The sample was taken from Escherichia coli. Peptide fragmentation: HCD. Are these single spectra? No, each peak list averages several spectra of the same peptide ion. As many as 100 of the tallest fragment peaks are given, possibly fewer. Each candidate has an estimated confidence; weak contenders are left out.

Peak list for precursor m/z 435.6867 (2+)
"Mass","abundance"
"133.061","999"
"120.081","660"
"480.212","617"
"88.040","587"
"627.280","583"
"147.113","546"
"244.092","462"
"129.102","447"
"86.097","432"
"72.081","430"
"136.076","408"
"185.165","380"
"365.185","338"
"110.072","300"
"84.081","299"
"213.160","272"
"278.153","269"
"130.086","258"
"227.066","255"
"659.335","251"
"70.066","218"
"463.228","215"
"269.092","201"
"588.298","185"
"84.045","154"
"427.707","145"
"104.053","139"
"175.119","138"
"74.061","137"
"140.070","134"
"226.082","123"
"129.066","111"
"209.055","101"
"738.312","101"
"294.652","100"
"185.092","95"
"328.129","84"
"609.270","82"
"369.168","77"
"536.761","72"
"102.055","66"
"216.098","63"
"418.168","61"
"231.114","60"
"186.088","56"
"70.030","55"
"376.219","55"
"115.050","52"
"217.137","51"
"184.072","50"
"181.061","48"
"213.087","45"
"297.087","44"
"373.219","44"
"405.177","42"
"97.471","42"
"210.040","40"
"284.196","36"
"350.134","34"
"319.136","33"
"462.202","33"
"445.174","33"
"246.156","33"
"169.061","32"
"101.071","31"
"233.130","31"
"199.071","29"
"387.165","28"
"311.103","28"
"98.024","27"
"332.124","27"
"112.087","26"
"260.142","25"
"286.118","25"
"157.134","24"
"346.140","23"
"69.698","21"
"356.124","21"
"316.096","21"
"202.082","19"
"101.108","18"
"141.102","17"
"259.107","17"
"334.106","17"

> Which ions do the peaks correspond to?
147.113 -> y1; 278.153 -> y2; 365.185 -> y3; 480.212 -> y4; 627.280 -> y5; 244.092 -> b2; 129.102 -> y1-H2O; 130.086 -> y1-NH3; 260.142 -> y2-H2O; 462.202 -> y4-H2O; 609.270 -> y5-H2O; 738.312 -> y6-NH3; 369.168 -> y6-H2O++; 226.082 -> b2-H2O; 227.066 -> b2-NH3; 88.040 -> a1; 216.098 -> a2; 316.096 -> internal-N(deam)SM-H2O; 332.124 -> internal-FN(deam)S-H2O; 334.106 -> internal-N(deam)SM; 350.134 -> internal-FN(deam)S; 84.045 -> Imm-Q-NH3; 84.081 -> Imm-K-NH3; 101.071 -> Imm-Q; 101.108 -> Imm-K; 104.053 -> Imm-M; 120.081 -> Imm-F

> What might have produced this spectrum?
DQFN(deam)SMK
Match probability: 0.99
Could also be: none

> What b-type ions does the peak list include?
b2.

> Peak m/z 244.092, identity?
m/z: 244.092 | Ion: b2 | Description: the first 2 residues (DQ), charge 1+

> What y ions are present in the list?
y1, y2, y3, y4 and y5.